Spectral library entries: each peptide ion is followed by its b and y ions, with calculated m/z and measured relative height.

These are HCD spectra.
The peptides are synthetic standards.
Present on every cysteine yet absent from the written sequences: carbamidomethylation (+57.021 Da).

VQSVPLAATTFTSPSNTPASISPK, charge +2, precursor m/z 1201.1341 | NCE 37
147.113 9 y1
228.134 100 b2
244.166 33 y2
315.166 74 b3
331.198 54 y3
414.235 2 b4
444.282 7 y4
511.287 4 b5
531.314 20 y5
602.351 2 y6
699.404 96 y7
800.451 17 y8
914.494 9 y9
1001.526 4 y10
1098.579 63 y11
1185.611 26 y12
1286.659 19 y13
1433.727 11 y14
1534.775 9 y15
1635.822 6 y16
1706.859 4 y17
1988.033 2 y20

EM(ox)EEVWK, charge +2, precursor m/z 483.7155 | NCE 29
147.113 55 y1
277.085 6 b2
333.192 100 y2
406.128 4 b3
419.194 11 y6^2
432.261 43 y3
535.170 1 b4
561.303 32 y4
690.346 100 y5
837.381 6 y6

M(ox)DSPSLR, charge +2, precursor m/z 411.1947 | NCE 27
175.119 17 y1
236.648 14 y4^2
263.070 47 b2
280.164 6 y5^2
288.203 9 y2
350.102 12 b3
375.235 16 y3
472.288 100 y4
559.320 63 y5
674.347 27 y6

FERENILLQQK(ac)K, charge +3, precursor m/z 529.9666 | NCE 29
147.113 21 y1
287.171 2 y4^2
317.218 19 y2
338.656 7 b5^2
343.713 7 y5^2
395.198 10 b6^2
400.255 3 y6^2
445.277 19 y3
451.740 6 b7^2
573.336 38 y4
656.391 3 y10^2
676.305 53 b5
686.420 97 y5
789.389 100 b6
799.504 24 y6
902.473 38 b7
1015.557 8 b8

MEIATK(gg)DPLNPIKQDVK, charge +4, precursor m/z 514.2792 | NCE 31
147.113 21 y1
246.181 68 y2
261.090 70 b2
374.174 14 b3
384.564 7 y10^3
414.253 16 y7^2
445.212 6 b4
452.216 4 b7^2
471.274 15 y8^2
489.267 9 y4
503.619 4 y12^3
527.816 6 y9^2
537.302 15 y13^3
546.259 4 b5
560.981 10 y14^3
576.343 100 y10^2
598.676 9 y15^3
617.362 17 y5
633.856 40 y11^2
730.446 4 y6
754.925 14 y12^2
805.449 18 y13^2
827.499 37 y7
840.968 25 y14^2
941.541 16 y8
1054.625 3 y9
1151.678 5 y10

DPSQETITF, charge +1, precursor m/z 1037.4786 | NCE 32
166.086 15 y1
213.087 55 b2
267.134 31 y2
300.119 34 b3
428.178 100 b4
557.220 95 b5
658.268 77 b6
771.352 18 b7

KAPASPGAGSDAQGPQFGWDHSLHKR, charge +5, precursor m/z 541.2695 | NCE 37
175.119 72 y1
200.139 17 b2
214.134 2 y5^3
228.134 3 b5^2
276.661 5 b6^2
297.192 2 b3
303.214 32 y2
305.171 9 b7^2
320.698 4 y5^2
340.690 4 b8^2
360.190 2 y8^3
368.229 21 b4
369.201 6 b9^2
379.197 2 y9^3
389.228 52 y6^2
412.717 2 b10^2
440.273 44 y3
446.741 21 y7^2
455.261 80 b5
470.230 6 b11^2
503.257 18 y12^3
505.749 4 b12^2
522.264 2 y13^3
539.781 16 y8^2
553.357 31 y4
568.291 80 y9^2
609.336 76 b7
640.389 68 y5
641.826 100 y10^2
646.815 2 b15^2
680.373 16 b8
705.855 12 y11^2
710.844 3 b16^2
754.381 45 y12^2
777.448 88 y6
782.892 67 y13^2
784.379 7 b17^2
824.426 2 b10
846.921 2 y14^2
882.440 6 y15^2
892.475 40 y7
939.453 13 b11
983.469 1 y17^2
1010.490 2 b12
1078.554 14 y8
1135.576 41 y9
1264.607 2 b25^2
1282.644 25 y10
1410.703 4 y11

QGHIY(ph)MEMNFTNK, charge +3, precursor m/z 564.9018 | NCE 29
147.113 27 y1
261.156 35 y2
323.146 10 b3
340.134 31 b5^2
362.203 50 y3
405.654 7 b6^2
436.230 11 b4
470.175 19 b7^2
509.272 57 y4
623.315 100 y5
679.260 26 b5
754.355 67 y6
810.300 11 b6
883.398 26 y7
939.343 17 b7
1014.438 8 y8

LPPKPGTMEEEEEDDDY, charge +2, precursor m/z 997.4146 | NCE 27
182.081 13 y1
211.144 39 b2
297.108 16 y2
308.197 4 b3
412.135 4 y3
436.292 15 b4
527.162 5 y4
605.295 3 b11^2
656.205 8 y5
669.816 9 b12^2
691.414 3 b7
734.337 12 b13^2
791.851 20 b14^2
822.454 6 b8
849.364 33 b15^2
892.346 20 y15^2
906.878 63 b16^2
914.290 6 y7
940.873 100 y16^2
951.497 12 b9
1080.539 16 b10
1209.582 17 b11
1338.625 15 b12
1467.667 12 b13
1558.537 14 y13
1697.721 3 b15
1783.685 17 y15

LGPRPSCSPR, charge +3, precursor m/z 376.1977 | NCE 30
171.113 6 b2
175.119 8 y1
272.172 4 y2
352.163 3 y6^2
359.204 3 y3
430.214 2 y7^2
478.740 46 y8^2
507.251 100 y9^2
519.234 3 y4
606.266 2 y5
703.319 16 y6

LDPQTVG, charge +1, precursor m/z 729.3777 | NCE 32
229.118 4 b2
276.155 7 y3
326.171 4 b3
404.214 7 y4
454.230 13 b4
501.267 100 y5
555.277 29 b5
654.346 18 b6

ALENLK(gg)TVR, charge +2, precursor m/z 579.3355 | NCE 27
175.119 39 y1
185.128 61 b2
314.171 17 b3
375.235 37 y3
422.754 20 y6^2
487.275 30 y7^2
541.298 18 b5
543.817 32 y8^2
617.373 70 y4
730.457 26 y5
844.500 74 y6
973.543 100 y7